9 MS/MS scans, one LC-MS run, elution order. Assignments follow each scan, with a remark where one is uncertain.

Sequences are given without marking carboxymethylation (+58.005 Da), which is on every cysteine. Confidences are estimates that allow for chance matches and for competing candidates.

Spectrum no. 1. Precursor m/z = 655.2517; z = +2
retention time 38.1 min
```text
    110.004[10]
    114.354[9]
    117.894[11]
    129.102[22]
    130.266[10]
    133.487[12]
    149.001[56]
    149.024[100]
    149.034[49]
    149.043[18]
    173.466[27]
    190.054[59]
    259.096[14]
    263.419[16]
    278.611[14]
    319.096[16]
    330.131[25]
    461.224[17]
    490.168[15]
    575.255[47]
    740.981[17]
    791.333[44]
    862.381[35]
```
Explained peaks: 575.26 -> y6, 791.33 -> y8 +SE, 862.38 -> y9 +A, 190.05 -> b1 +(+42.01)-M(+15.99), 319.10 -> b2 +E, 330.13 -> internal EEA
Possible sequences:
#1 (+42.01)-M(+15.99)EEASEGGGNDR | high
Elemental formula: C48H76N16O25S | Calculated mass: 1308.4888 Da | Explained intensity: 35% | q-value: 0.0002 | Protein's organism: Homo sapiens | Residues whose order the peaks leave open: S5-E6, G7-R12

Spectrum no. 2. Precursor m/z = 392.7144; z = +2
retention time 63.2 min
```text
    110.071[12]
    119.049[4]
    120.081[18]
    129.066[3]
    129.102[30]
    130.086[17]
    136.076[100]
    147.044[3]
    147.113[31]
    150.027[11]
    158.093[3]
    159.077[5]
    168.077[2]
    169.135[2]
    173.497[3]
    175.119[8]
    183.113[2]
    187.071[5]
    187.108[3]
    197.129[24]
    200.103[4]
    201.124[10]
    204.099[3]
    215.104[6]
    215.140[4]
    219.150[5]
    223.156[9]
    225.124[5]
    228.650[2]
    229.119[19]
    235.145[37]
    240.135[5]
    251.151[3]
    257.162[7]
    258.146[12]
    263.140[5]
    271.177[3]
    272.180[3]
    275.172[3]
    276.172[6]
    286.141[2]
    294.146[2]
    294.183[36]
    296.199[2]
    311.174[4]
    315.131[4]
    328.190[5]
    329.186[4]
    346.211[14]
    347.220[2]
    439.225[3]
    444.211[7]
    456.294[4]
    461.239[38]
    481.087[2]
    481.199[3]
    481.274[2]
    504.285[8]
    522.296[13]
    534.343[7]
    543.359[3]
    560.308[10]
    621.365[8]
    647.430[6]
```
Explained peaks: 147.11 -> y1 +K, 275.17 -> y2 +Q, 346.21 -> y3 +A, 461.24 -> y4 +D, 560.31 -> y5 +V, 225.12 -> b2 +(-17.03)-QL, 439.23 -> b4 +VD, 129.10 -> y1-H2O, 130.09 -> y1-NH3, 257.16 -> y2-H2O, 258.15 -> y2-NH3, 329.19 -> y3-NH3, 444.21 -> y4-NH3, 328.19 -> y6-H2O^2, 197.13 -> a2, 296.20 -> a3, 286.14 -> internal VDA, 315.13 -> internal DAQ
Possible sequences:
#1 (-17.03)-QLVDAQK | very high
Elemental formula: C34H57N9O12 | Calculated mass: 783.4127 Da | Explained intensity: 34% | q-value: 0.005 | Protein's organism: Homo sapiens | Residues whose order the peaks leave open: Q1-L2

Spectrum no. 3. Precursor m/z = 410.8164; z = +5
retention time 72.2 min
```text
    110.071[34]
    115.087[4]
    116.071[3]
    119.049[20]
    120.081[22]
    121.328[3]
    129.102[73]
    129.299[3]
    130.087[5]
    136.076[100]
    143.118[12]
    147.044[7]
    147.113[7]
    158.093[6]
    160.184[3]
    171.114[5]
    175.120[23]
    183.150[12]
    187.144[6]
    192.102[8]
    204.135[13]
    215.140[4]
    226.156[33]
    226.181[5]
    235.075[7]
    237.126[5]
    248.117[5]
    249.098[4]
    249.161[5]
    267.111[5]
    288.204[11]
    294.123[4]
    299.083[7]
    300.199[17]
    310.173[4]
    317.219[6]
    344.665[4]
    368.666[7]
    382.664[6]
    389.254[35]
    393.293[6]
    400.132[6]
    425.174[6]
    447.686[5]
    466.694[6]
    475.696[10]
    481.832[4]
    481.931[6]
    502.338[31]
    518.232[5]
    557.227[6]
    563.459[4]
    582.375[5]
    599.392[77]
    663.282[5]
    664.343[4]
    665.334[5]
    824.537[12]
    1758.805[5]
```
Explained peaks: 175.12 -> y1 +R, 288.20 -> y2 +L, 389.25 -> y3 +T, 502.34 -> y4 +L, 599.39 -> y5 +P, 300.20 -> y5^2, 824.54 -> y7 +PK, 557.23 -> b9^2, 158.09 -> y1-NH3, 237.13 -> a2, 143.12 -> internal GL-CO, 171.11 -> internal GL, 187.14 -> internal LT-CO, 215.14 -> internal LT, 226.16 -> internal PK, 249.10 -> internal HE-H2O, 267.11 -> internal HE, 299.08 -> internal CH, 400.13 -> internal TCH, 110.07 -> H immonium, 136.08 -> Y immonium
Possible sequences:
#1 YTCHVQHEGLPKPLTLR | high
Elemental formula: C91H144N26O26S | Calculated mass: 2049.0466 Da | Explained intensity: 58% | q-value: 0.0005 | Residues whose order the peaks leave open: Y1-G9, P11-K12

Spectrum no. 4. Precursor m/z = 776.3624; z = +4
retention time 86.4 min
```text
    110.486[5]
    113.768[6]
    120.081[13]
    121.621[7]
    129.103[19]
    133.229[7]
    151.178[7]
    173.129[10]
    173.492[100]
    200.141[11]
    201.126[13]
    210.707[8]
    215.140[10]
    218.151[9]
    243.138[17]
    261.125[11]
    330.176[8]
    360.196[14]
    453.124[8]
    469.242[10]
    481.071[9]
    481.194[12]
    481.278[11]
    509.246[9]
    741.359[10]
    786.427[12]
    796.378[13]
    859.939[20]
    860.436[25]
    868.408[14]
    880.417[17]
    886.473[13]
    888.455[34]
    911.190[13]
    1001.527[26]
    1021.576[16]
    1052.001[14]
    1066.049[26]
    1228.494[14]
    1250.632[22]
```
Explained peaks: 218.15 -> y2 +AK, 868.41 -> y7, 1250.63 -> y11, 859.94 -> y15^2, 888.46 -> y16^2 +G, 1228.49 -> b10, 129.10 -> y1-H2O, 200.14 -> y2-H2O, 201.13 -> y2-NH3, 469.24 -> internal PENK, 120.08 -> F immonium, 860.44 -> y15^2 iso1
Possible sequences:
#1 CKLEEM(+15.99)GFTDVGPENKPVSVQETYEAK | low

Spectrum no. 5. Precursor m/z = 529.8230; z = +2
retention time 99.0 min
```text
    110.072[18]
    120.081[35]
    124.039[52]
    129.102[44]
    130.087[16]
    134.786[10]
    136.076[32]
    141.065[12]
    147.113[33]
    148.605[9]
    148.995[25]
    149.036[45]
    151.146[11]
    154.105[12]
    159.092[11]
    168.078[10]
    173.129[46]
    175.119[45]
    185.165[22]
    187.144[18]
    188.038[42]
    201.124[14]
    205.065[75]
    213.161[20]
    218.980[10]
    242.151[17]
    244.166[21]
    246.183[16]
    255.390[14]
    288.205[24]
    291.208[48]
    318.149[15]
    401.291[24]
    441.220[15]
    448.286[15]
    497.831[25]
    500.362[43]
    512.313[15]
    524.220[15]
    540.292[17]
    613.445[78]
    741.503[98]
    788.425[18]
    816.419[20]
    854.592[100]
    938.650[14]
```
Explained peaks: 175.12 -> y1 +R, 288.21 -> y2 +L, 401.29 -> y3 +I, 500.36 -> y4 +V, 613.45 -> y5 +L, 741.50 -> y6 +Q, 854.59 -> y7 +I, 205.07 -> b2 +GM(+15.99), 318.15 -> b3 +I, 141.07 -> b2-CH4SO
Possible sequences:
#1 GM(+15.99)IQLVILR | very high
Elemental formula: C47H87N13O12S | Calculated mass: 1057.6318 Da | Explained intensity: 39% | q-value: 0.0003 | Protein's organism: Homo sapiens | Residues whose order the peaks leave open: G1-M2

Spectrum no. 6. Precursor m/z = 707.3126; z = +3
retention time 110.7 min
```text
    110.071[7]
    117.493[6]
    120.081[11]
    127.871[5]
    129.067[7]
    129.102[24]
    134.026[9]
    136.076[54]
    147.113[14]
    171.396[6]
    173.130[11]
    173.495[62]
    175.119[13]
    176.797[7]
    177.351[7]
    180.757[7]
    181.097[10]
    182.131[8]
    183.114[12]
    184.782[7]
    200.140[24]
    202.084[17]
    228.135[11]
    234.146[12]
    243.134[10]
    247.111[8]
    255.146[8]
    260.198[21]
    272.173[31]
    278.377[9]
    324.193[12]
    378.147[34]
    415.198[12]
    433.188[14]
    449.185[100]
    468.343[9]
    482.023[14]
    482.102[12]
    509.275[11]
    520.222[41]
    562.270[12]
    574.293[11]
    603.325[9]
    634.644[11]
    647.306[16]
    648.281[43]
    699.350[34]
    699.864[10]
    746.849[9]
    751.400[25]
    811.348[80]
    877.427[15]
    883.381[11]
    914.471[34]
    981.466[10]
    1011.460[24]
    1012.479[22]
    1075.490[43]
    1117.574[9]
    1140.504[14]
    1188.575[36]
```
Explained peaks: 175.12 -> y1 +R, 272.17 -> y2 +P, 433.19 -> y3 +C, 520.22 -> y4 +S, 648.28 -> y5 +Q, 811.35 -> y6 +Y, 1011.46 -> y8 +SL, 1140.50 -> y9 +E, 202.08 -> b2 +NS, 415.20 -> b4 +NV, 255.15 -> y2-NH3, 136.08 -> Y immonium
Possible sequences:
#1 NSNVDSSYLESLYQSCPR | very high
Elemental formula: C88H134N24O35S | Calculated mass: 2118.9164 Da | Explained intensity: 30% | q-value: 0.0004 | Protein's organism: Homo sapiens | Residues whose order the peaks leave open: N1-S2, N3-V4, D5-L9, S11-L12

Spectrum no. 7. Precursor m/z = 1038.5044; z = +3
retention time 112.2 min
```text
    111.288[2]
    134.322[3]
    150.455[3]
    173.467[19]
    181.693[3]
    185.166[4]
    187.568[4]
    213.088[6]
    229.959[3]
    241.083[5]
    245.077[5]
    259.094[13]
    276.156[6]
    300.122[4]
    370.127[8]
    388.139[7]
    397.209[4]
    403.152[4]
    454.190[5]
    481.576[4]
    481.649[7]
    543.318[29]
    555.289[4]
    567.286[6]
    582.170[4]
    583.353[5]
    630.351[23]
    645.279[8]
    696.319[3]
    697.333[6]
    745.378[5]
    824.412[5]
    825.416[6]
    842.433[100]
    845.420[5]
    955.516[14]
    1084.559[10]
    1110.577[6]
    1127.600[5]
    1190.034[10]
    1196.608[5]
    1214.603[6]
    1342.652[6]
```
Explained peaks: 276.16 -> y2 +EK, 543.32 -> y5 +PGI, 630.35 -> y6 +S, 745.38 -> y7 +D, 842.43 -> y8 +P, 955.52 -> y9 +I, 1084.56 -> y10 +E, 1342.65 -> y12 +EE, 583.35 -> b6-H2O, 1110.58 -> b11-NH3, 185.17 -> a2, 213.09 -> internal PD, 241.08 -> internal EE-H2O, 245.08 -> internal DE, 259.09 -> internal EE, 300.12 -> internal PDS, 370.13 -> internal EEE-H2O, 388.14 -> internal EEE, 397.21 -> internal PGIE
Possible sequences:
#1 VLSSTINNQAVETDEGIEEEIPDSPGIEK | high
Elemental formula: C131H213N33O54 | Calculated mass: 3112.4936 Da | Explained intensity: 66% | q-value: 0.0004 | Protein's organism: Homo sapiens | Residues whose order the peaks leave open: V1-I17, P25-I27, E28-K29

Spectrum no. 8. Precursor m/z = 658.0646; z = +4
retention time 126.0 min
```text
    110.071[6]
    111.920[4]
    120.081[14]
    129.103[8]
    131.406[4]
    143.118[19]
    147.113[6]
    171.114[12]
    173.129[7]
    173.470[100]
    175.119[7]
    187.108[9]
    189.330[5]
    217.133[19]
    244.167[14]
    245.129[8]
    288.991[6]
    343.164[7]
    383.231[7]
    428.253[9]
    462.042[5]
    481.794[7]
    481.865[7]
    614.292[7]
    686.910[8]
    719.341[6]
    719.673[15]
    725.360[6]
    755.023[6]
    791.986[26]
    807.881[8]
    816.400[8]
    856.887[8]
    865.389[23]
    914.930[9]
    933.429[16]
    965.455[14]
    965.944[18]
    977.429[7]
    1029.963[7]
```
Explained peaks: 175.12 -> y1 +R, 816.40 -> y6, 977.43 -> y7 +C, 614.29 -> y9^2 +IH, 807.88 -> y13^2, 865.39 -> y14^2 +D, 914.93 -> y15^2 +V, 965.46 -> y16^2 +T, 171.11 -> b2 +GL, 343.16 -> b4 +DG, 856.89 -> y14-NH3^2, 1029.96 -> y17-H2O^2, 143.12 -> a2, 110.07 -> H immonium, 120.08 -> F immonium
Possible sequences:
#1 GLDGIPFTVDATSQIHCIEDFHR | high
Elemental formula: C115H173N31O38S | Calculated mass: 2628.2279 Da | Explained intensity: 32% | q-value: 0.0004 | Protein's organism: Homo sapiens | Residues whose order the peaks leave open: G1-L2, D3-G4, I5-F7, A11-Q14, I15-H16, I18-H22

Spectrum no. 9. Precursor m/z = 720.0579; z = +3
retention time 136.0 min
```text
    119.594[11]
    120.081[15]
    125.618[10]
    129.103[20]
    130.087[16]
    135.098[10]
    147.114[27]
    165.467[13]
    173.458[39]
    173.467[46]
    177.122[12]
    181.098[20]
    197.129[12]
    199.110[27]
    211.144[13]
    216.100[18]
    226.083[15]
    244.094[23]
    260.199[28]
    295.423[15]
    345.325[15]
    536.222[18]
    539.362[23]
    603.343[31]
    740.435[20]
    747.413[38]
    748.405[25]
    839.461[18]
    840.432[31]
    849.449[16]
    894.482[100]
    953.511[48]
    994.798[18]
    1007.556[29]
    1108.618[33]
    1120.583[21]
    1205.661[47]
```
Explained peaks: 147.11 -> y1 +K, 260.20 -> y2 +L, 747.41 -> y6, 894.48 -> y7 +F, 1007.56 -> y8 +I, 1108.62 -> y9 +T, 1205.66 -> y10 +P, 603.34 -> y10^2, 244.09 -> b2 +NE, 840.43 -> b8, 953.51 -> b9 +L, 129.10 -> y1-H2O, 130.09 -> y1-NH3, 226.08 -> b2-H2O, 216.10 -> a2, 181.10 -> internal PT-H2O, 199.11 -> internal PT, 211.14 -> internal PL, 536.22 -> internal IFCN, 120.08 -> F immonium
Possible sequences:
#1 NEGNKPLSLPTIFCNIVLK | very high
Elemental formula: C97H160N24O29S | Calculated mass: 2157.1504 Da | Explained intensity: 65% | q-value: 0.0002 | Protein's organism: Homo sapiens | Residues whose order the peaks leave open: N1-E2, G3-S8, C14-V17

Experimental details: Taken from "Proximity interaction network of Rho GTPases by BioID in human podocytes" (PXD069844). The biological source of the sample is Homo sapiens. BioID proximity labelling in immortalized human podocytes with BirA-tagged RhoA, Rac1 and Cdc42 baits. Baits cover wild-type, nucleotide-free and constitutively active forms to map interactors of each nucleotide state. Experimental condition: material: immortalized podocytes, streptavidin pulldown; treatment: BioID bait Rac1; genotype: wild type. Digestion: trypsin. What were the spectra measured on? Orbitrap Fusion.